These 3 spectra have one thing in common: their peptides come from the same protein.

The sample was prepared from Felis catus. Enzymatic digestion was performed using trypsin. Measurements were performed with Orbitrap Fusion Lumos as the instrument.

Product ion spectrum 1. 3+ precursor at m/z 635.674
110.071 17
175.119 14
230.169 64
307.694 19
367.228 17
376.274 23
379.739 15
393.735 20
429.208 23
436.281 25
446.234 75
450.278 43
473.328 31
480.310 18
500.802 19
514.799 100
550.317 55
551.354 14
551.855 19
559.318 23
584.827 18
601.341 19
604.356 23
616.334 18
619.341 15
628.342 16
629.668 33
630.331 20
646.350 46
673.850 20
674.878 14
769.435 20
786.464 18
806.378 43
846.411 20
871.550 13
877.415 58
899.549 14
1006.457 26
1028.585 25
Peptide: (tmt)-RVETALEAC(cam)SLPSSR
Chance of being right: 99%
Alternative assignments: none
Ion assignments:
110.071 17 ?
175.119 14 y1
230.169 64 cleaved tag
307.694 19 b3^2
367.228 17 ?
376.274 23 ?
379.739 15 ?
393.735 20 b5^2
429.208 23 y4-NH3
436.281 25 ?
446.234 75 y4
450.278 43 b6^2
473.328 31 ?
480.310 18 ?
500.802 19 ?
514.799 100 b7^2
550.317 55 b8^2
551.354 14 ?
551.855 19 ?
559.318 23 y5
584.827 18 ?
601.341 19 ?
604.356 23 ?
616.334 18 ?
619.341 15 ?
628.342 16 y6-H2O
629.668 33 precursor-H2O^3
630.331 20 b9^2
646.350 46 y6
673.850 20 b10^2
674.878 14 ?
769.435 20 b5-NH3
786.464 18 b5
806.378 43 y7
846.411 20 ?
871.550 13 a6
877.415 58 y8
899.549 14 b6
1006.457 26 y9
1028.585 25 b7

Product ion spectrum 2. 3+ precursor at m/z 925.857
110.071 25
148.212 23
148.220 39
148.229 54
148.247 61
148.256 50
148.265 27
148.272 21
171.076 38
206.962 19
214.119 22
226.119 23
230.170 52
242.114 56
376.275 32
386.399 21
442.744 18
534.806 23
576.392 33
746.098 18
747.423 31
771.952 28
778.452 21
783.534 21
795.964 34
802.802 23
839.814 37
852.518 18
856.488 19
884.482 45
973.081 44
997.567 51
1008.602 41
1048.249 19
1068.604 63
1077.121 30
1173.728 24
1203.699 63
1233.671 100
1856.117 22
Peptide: (ac)-AGAQPGVHALQLK(tmt)PVC(cam)VSDSLK(tmt)
Chance of being right: 99%
Alternative assignments: none
Ion assignments:
110.071 25 immonium H
148.212 23 ?
148.220 39 ?
148.229 54 ?
148.247 61 ?
148.256 50 ?
148.265 27 ?
148.272 21 ?
171.076 38 b2
206.962 19 ?
214.119 22 a3
226.119 23 internal QP
230.170 52 cleaved tag
242.114 56 b3
376.275 32 y1
386.399 21 ?
442.744 18 ?
534.806 23 ?
576.392 33 y3
746.098 18 ?
747.423 31 ?
771.952 28 b13^2
778.452 21 y5
783.534 21 ?
795.964 34 y10^2
802.802 23 ?
839.814 37 ?
852.518 18 y11^2
856.488 19 ?
884.482 45 ?
973.081 44 y13^2
997.567 51 ?
1008.602 41 y14^2
1048.249 19 ?
1068.604 63 y15-NH3^2
1077.121 30 y15^2
1173.728 24 ?
1203.699 63 y18^2
1233.671 100 y9
1856.117 22 ?

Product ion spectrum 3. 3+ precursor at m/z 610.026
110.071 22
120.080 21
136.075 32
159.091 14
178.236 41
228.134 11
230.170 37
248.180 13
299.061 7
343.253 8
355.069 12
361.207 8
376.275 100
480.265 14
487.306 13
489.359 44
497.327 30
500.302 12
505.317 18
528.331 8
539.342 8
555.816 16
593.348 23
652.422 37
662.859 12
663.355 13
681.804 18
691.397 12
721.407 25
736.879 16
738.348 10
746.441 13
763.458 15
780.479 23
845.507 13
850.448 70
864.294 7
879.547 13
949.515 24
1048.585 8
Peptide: (tmt)-SYIQEVVQYIK(tmt)
Chance of being right: 99%
Alternative assignments: none
Ion assignments:
110.071 22 ?
120.080 21 ?
136.075 32 immonium Y
159.091 14 ?
178.236 41 ?
228.134 11 internal VQ
230.170 37 cleaved tag
248.180 13 ?
299.061 7 ?
343.253 8 ?
355.069 12 ?
361.207 8 ?
376.275 100 y1
480.265 14 b2
487.306 13 ?
489.359 44 y2
497.327 30 ?
500.302 12 ?
505.317 18 ?
528.331 8 ?
539.342 8 ?
555.816 16 ?
593.348 23 b3
652.422 37 y3
662.859 12 ?
663.355 13 ?
681.804 18 ?
691.397 12 ?
721.407 25 b4
736.879 16 ?
738.348 10 ?
746.441 13 ?
763.458 15 y4-NH3
780.479 23 y4
845.507 13 ?
850.448 70 b5
864.294 7 ?
879.547 13 y5
949.515 24 b6
1048.585 8 b7

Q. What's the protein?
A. 1-phosphatidylinositol 4,5-bisphosphate phosphodiesterase (PLCB1, A0ABI7X739).

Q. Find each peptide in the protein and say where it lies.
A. AGAQPGVHALQLKPVCVSDSLK (2-23), RVETALEACSLPSSR (184-198), SYIQEVVQYIK (1101-1111).

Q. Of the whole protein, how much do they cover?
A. They cover 48 of 1216 residues (4%).